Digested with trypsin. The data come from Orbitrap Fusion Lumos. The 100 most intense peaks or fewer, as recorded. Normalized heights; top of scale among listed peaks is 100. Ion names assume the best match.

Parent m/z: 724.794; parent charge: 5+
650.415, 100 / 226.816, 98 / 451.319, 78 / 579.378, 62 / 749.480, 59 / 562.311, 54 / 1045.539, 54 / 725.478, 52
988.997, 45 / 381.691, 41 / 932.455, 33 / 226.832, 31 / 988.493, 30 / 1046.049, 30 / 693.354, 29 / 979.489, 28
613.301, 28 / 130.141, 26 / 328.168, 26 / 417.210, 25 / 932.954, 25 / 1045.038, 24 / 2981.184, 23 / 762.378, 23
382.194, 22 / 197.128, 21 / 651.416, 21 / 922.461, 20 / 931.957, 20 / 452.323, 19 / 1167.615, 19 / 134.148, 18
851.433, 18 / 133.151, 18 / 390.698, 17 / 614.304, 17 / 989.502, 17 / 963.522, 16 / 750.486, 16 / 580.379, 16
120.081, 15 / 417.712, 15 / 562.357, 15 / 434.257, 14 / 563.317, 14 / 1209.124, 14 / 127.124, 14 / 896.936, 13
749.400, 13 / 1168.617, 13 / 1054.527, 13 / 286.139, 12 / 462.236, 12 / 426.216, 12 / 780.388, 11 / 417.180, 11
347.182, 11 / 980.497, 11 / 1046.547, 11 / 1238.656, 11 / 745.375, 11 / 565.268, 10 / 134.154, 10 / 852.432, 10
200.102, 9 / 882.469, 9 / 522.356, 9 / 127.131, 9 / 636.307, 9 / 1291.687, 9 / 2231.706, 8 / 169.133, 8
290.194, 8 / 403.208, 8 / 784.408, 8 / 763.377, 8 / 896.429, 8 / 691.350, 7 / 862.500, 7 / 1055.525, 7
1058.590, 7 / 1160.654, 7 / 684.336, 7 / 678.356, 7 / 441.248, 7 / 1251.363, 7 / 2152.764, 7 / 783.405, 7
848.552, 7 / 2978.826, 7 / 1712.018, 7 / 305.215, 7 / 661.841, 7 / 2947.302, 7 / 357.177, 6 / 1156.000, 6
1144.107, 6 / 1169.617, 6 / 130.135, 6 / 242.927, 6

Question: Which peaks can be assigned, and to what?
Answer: 120.081 (imm F), 127.124 (reporter ion), 127.131 (reporter ion), 130.135 (reporter ion), 130.141 (reporter ion), 133.151 (reporter ion), 134.148 (reporter ion), 134.154 (reporter ion), 169.133 (int PV-CO), 197.128 (int PV), 200.102 (int AQ), 286.139 (int LGD), 290.194 (y2^2), 305.215 (whole tag), 328.168 (int PVM), 357.177 (int LGDA), 417.180 (int MLGD), 434.257 (b1), 451.319 (y1), 452.323 (y1 M+1), 562.311 (b2), 562.357 (y2-NH3), 563.317 (b2 M+1), 579.378 (y2), 580.379 (y2 M+1), 613.301 (int PVMLGD), 614.304 (int PVMLGD M+1), 650.415 (y3), 651.416 (y3 M+1), 693.354 (b3), 749.480 (y4), 750.486 (y4 M+1), 762.378 (b4-H2O), 763.377 (b4-H2O M+1), 780.388 (b4), 848.552 (y5), 851.433 (b5), 852.432 (b5 M+1), 896.429 (b15^2), 896.936 (b15^2 M+1), 922.461 (b6), 931.957 (b16^2), 932.455 (b16^2 M+1), 932.954 (b16^2 M+2), 979.489 (b7), 980.497 (b7 M+1), 988.493 (b17^2), 988.997 (b17^2 M+1), 989.502 (b17^2 M+2), 1045.038 (b18^2), 1045.539 (b18^2 M+1), 1046.049 (b18^2 M+2), 1046.547 (b18^2 M+3)

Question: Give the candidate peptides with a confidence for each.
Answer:
1. (tmtpro)-EQMSAAGFTLAGADHAIIPVMLGDAVVAQK(tmtpro) (confidence 0.99)